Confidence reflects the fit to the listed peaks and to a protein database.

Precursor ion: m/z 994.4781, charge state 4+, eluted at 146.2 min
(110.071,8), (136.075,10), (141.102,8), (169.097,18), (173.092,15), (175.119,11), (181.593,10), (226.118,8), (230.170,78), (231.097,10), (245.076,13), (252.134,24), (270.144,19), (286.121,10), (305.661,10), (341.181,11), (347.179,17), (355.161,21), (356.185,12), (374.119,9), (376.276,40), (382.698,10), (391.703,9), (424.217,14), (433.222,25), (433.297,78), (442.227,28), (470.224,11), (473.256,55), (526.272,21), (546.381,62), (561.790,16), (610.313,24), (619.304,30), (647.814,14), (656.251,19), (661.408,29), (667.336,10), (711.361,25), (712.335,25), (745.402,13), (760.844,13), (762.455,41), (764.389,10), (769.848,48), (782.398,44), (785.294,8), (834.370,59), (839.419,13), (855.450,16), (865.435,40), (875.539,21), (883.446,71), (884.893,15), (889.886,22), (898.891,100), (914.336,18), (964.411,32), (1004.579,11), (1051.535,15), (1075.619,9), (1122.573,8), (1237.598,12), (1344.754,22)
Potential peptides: {"(tmt)-GADHTATPAADGEDEEMMATEVATPATAELTDLGK(tmt)": 0.99}
Mods: a TMT 6/10/11-plex tag on the N-terminus and a TMT 6/10/11-plex tag on K35
Elemental formula: C160[13C]8H270N40[15N]2O64S2
Calculated mass: 3973.8815 Da
Mass error: +0.5 ppm
Explained intensity: 90%
Bond coverage: 23 of 34
Precursor neutral mass: 3973.883 Da
Assignments: 110.071 Imm-H, 141.102 PA-CO internal, 169.097 PA internal, 173.092 TA internal, 230.170 tag ion, 231.097 TE internal, 245.076 ED internal, 252.134 ATP-H2O internal, 270.144 ATP internal, 305.661 b4++, 341.181 ATPA internal, 347.179 b5-H2O++, 355.161 PAAD internal, 356.185 b5++, 374.119 EDE internal, 376.276 y1+, 382.698 b6-H2O++, 391.703 b6++, 433.222 b7-H2O++, 433.297 y2+, 442.227 b7++, 470.224 PATAE internal, 473.256 b3+, 526.272 b9++, 546.381 y3+, 561.790 b10++, 610.313 b4+, 619.304 b11++, 647.814 b12++, 661.408 y4+, 711.361 b5+, 712.335 b13++, 760.844 b14-H2O++, 762.455 y5+, 764.389 b6-H2O+, 769.848 b14++, 782.398 b6+, 834.370 b15++, 855.450 a7+, 865.435 b7-H2O+, 875.539 y6+, 883.446 b7+, 889.886 b16-H2O++, 898.891 b16++, 964.411 b17++, 1004.579 y7+, 1051.535 b9+, 1075.619 y8+, 1122.573 b10+, 1237.598 b11+, 1344.754 y11+

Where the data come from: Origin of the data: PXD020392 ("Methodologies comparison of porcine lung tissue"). Species: Sus scrofa domesticus. The study compares lung proteomes of control pigs and pigs that breathed hydrogen sulfide, using this as a test case for MS2, SPS-MS3 and real-time-search MS3 acquisition of TMT-labelled peptides. All conditions are pooled in one TMT 11-plex, so each run holds a mix of control and H2S samples and differs only in acquisition method. Sample conditions: material: lung tissue; tmt mix: control and hydrogen sulfide inhalation lung samples; fraction: fraction 4. Cleaved with trypsin. Mass spectrometer: Orbitrap Fusion Lumos. Fragmentation method: HCD.